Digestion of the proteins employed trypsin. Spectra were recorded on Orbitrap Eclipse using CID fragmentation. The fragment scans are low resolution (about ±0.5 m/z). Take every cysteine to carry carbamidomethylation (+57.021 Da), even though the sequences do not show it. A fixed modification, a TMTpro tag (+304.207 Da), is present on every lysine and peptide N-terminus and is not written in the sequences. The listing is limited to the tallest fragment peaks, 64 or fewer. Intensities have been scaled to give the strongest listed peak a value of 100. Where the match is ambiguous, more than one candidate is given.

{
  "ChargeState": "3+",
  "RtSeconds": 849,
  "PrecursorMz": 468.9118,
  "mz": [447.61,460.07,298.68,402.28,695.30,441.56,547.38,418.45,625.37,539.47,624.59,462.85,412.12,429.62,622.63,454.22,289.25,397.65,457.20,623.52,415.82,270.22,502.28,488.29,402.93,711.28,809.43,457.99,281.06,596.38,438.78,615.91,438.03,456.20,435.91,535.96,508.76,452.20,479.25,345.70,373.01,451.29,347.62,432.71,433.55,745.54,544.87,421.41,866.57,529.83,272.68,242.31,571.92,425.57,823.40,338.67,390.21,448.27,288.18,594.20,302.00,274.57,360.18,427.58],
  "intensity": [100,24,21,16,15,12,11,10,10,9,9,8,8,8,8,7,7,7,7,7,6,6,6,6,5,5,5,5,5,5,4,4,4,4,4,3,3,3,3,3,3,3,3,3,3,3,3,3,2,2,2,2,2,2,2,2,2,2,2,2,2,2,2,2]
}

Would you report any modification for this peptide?
Yes, record oxidation on M3.

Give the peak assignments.
289.25: y_2, 402.28: y_3, 539.47: y_4, 270.22: y_4^2, 596.38: y_5, 298.68: y_5^2, 429.62: y_7^2, 418.45: b_1, 547.38: b_2, 809.43: b_4, 866.57: b_5, 502.28: b_6^2, 615.91: b_8^2

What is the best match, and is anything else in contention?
{"LEM[+15.9949]DGHLNR": "firm, 99%"}

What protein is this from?
45 kDa calcium-binding protein (SDF4, Q9BRK5), residues 67 to 75.

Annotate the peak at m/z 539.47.
Peak at m/z 539.47, assigned y_4: the last 4 residues (HLNR), charge 1+.